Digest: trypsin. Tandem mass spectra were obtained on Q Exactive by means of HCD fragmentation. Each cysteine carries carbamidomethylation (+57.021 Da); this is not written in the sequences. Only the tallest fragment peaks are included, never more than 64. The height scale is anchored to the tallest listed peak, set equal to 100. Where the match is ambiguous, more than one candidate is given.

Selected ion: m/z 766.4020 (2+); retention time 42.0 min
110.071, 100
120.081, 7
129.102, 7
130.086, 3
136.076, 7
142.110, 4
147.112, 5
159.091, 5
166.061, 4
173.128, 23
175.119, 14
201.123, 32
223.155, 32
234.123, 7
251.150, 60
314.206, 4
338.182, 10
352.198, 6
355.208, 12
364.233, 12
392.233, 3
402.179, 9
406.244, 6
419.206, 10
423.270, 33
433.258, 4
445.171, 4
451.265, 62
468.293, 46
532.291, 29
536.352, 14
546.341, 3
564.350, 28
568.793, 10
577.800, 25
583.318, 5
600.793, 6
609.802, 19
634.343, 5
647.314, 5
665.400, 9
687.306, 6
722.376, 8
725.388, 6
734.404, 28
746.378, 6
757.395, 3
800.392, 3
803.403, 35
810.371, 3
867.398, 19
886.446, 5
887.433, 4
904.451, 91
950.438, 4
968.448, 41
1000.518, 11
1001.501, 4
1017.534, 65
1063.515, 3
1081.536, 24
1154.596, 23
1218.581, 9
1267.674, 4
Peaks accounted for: 175.119 -> y1 +R, 419.206 -> y3 +PM[Oxidation], 532.291 -> y4 +L, 647.314 -> y5 +D, 810.371 -> y6 +Y, 867.398 -> y7 +G, 968.448 -> y8 +T, 1081.536 -> y9 +L, 1218.581 -> y10 +H, 609.802 -> y10(2+), 201.123 -> b2 +SL, 314.206 -> b3 +L, 451.265 -> b4 +H, 564.350 -> b5 +L, 665.400 -> b6 +T, 1000.518 -> b9 +GYD, 355.208 -> y3-64, 402.179 -> y3-17, 468.293 -> y4-64, 583.318 -> y5-64, 746.378 -> y6-64, 803.403 -> y7-64, 904.451 -> y8-64, 950.438 -> y8-18, 1017.534 -> y9-64, 1063.515 -> y9-18, 1154.596 -> y10-64, 577.800 -> y10-64(2+), 600.793 -> y10-18(2+), 1267.674 -> y11-64, 433.258 -> b4-18, 546.341 -> b5-18, 173.128 -> a2, 423.270 -> a4, 536.352 -> a5, 734.404 -> p-64(2+), 757.395 -> p-18(2+), 223.155 -> internal-LH-28, 251.150 -> internal-LH, 352.198 -> internal-HLT, 364.233 -> internal-LLH, 110.071 -> immonium H, 136.076 -> immonium Y
Candidate peptides:
#1 SLLHLTGYDLPM[Oxidation]R [fairly high]
Modifications: oxidation on M12 | Molecular formula: C68H110N18O20S | Calculated mass: 1530.7864 Da | Error: +2.0 ppm | Intensity explained: 89% | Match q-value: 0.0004 | Specificity: one end was not made by the enzyme